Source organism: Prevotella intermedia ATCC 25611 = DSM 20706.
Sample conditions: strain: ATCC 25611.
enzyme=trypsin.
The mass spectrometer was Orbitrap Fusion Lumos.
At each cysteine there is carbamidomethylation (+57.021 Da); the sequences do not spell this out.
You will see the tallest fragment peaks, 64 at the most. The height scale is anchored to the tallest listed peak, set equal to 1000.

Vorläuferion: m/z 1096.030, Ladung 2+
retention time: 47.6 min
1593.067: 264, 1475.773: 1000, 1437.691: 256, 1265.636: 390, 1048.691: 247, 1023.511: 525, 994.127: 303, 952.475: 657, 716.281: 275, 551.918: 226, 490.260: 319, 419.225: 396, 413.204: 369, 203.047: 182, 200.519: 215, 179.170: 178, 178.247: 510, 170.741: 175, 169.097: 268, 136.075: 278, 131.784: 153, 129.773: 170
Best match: VSDQDGNPIELASIM(+31.99)VASQGK
Chance of being right: 0.40
Assignments:
| m/z | ion |
|---|---|
| 419.225 | y4 |
| 490.260 | y5 |
| 952.475 | y9 |
| 1023.511 | y10 |
| 1265.636 | y12 |
| 1475.773 | y14 |
| 716.281 | b7 |
| 169.097 | b2-H2O |